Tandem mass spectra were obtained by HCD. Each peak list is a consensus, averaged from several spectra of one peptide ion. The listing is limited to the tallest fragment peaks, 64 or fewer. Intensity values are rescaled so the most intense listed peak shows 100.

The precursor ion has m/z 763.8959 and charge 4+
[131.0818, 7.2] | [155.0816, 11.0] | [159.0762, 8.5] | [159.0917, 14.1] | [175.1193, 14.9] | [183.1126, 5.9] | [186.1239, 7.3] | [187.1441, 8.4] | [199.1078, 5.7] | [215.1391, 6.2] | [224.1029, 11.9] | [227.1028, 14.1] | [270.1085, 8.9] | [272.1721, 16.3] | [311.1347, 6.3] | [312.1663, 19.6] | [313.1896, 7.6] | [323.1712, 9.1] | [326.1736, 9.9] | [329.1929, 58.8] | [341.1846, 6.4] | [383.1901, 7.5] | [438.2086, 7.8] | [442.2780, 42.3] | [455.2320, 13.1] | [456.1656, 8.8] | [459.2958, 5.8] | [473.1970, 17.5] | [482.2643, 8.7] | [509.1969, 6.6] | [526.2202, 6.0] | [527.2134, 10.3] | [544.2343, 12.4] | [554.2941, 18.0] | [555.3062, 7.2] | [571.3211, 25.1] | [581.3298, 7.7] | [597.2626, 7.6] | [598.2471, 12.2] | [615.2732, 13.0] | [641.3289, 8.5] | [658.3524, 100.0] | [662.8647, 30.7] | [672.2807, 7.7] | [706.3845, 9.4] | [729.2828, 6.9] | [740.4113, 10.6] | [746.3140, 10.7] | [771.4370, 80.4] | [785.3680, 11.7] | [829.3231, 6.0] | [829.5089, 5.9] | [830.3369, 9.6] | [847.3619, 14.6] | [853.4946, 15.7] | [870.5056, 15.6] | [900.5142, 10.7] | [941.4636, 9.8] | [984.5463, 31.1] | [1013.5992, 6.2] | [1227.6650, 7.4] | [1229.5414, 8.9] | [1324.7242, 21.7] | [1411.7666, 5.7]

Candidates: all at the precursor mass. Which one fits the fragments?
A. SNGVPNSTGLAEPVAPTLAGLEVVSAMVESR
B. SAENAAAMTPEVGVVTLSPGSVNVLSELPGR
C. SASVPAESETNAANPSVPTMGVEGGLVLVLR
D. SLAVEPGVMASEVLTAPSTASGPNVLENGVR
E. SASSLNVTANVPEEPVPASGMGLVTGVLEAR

B fits best. Compare the matched b and y ions: 2 for A, 20 for B, 2 for C, 3 for D and 2 for E.

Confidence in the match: very high
Explained peaks: {"y_1": 175.1193, "y_3": 329.1929, "y_4": 442.2780, "y_5": 571.3211, "y_6": 658.3524, "y_7": 771.4370, "y_8": 870.5056, "y_9": 984.5463, "y_12": 1227.6650, "y_13": 1324.7242, "y_13++": 662.8647, "y_14": 1411.7666, "y_14++": 706.3845, "b_2": 159.0762, "b_5": 473.1970, "b_6": 544.2343, "b_7": 615.2732, "b_8": 746.3140, "b_9": 847.3619, "b_13": 1229.5414, "y_3-NH3": 312.1663, "y_5-NH3": 554.2941, "y_6-NH3": 641.3289, "b_3-H2O": 270.1085, "b_6-H2O": 526.2202, "b_6-NH3": 527.2134, "b_7-H2O": 597.2626, "b_7-NH3": 598.2471, "b_8-NH3": 729.2828, "b_9-NH3": 830.3369, "a_2": 131.0818, "int. PG": 155.0816, "int. TL-CO": 187.1441, "int. TP": 199.1078, "int. TL": 215.1391, "int. PE": 227.1028, "int. VNV": 313.1896, "int. PEV": 326.1736, "int. PGSV": 341.1846, "int. PEVG": 383.1901, "int. PGSVN": 455.2320, "int. PEVGV": 482.2643, "int. PEVGVV": 581.3298, "y_5-NH3 13C": 555.3062}